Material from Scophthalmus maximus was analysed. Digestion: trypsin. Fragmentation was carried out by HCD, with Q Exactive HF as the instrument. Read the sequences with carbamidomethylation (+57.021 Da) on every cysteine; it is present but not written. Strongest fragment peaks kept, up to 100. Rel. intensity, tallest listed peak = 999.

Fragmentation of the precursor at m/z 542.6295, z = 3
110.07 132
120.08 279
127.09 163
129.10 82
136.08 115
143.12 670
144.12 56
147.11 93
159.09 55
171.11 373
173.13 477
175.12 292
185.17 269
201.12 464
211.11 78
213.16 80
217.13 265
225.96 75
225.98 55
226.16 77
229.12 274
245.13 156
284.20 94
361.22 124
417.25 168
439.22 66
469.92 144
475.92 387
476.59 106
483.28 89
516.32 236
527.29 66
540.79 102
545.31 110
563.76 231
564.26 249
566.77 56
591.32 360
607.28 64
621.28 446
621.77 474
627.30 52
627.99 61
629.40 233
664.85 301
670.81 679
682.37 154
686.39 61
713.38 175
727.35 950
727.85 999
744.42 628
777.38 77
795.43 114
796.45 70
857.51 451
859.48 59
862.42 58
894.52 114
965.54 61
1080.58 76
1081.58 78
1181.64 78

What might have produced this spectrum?
SLPFTDAVLHEIQR
How sure: 0.99
Next best: none in contention

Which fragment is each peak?
m/z 110.07: H immonium
m/z 120.08: F immonium
m/z 173.13: a(2)
m/z 175.12: y(1)
m/z 201.12: b(2)
m/z 284.20: int AVL
m/z 475.92: y(12)^3
m/z 483.28: y(8)^2
m/z 527.29: y(4)-H2O
m/z 540.79: y(9)^2
m/z 545.31: y(4)
m/z 591.32: y(10)^2
m/z 664.85: y(11)^2
m/z 682.37: y(5)
m/z 713.38: y(12)^2
m/z 795.43: y(6)
m/z 894.52: y(7)
m/z 965.54: y(8)
m/z 1080.58: y(9)
m/z 1081.58: b(10)
m/z 1181.64: y(10)
Probable second peptide in the scan: EVIDLVLER, 2+, precursor 543.31. Ions: b(2) 229.12, y(3) 417.25, y(5) 629.40, y(6) 744.42, y(7) 857.51